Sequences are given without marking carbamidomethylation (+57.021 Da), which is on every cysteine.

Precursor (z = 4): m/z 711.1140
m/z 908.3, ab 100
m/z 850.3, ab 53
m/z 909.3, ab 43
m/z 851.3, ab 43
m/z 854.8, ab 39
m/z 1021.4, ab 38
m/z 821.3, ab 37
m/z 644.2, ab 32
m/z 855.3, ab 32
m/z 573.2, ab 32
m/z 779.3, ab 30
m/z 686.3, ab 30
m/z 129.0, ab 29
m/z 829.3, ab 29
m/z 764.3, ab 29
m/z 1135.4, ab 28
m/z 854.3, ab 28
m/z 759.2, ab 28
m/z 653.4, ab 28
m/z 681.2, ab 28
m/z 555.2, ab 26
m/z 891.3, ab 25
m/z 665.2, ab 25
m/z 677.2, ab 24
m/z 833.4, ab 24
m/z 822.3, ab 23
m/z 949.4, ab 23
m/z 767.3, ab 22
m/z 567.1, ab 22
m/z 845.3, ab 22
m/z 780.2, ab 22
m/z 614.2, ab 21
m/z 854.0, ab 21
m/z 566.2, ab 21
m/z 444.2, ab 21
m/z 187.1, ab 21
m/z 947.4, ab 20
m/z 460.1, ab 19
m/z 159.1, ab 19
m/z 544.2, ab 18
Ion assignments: 129.0 -> y1-H2O, 159.1 -> W immonium, 566.2 -> b5, 573.2 -> y5-NH3, 665.2 -> b6, 677.2 -> y6, 764.3 -> y7, 779.3 -> b7, 821.3 -> y8, 822.3 -> y8 M+1, 833.4 -> b8-NH3, 850.3 -> b8, 854.0 -> y16^2, 854.8 -> b16^2, 891.3 -> y9-NH3, 908.3 -> y9, 909.3 -> y9 M+1, 947.4 -> y18^2, 949.4 -> b9, 1021.4 -> y10, 1135.4 -> b11
Proposed peptide: GHQGWVNAVSVLSDKEIISGSSDNTIK, 90%
Molecular formula: C122H197N35O43
Mass error: -1.3 ppm
Bonds covered: 12 of 26
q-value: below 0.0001
Protein: WD-40 repeat (Tery_3206, Q10ZJ8)
Position in protein: 276-302
Taxon: Trichodesmium erythraeum

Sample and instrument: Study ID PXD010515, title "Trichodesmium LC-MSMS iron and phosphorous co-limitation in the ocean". Sample from Trichodesmium erythraeum IMS101. Conditions of this sample: strain: IMS101. The proteins had been digested by trypsin. Source instrument: Orbitrap Fusion. Fragment tolerance: 0.5 m/z.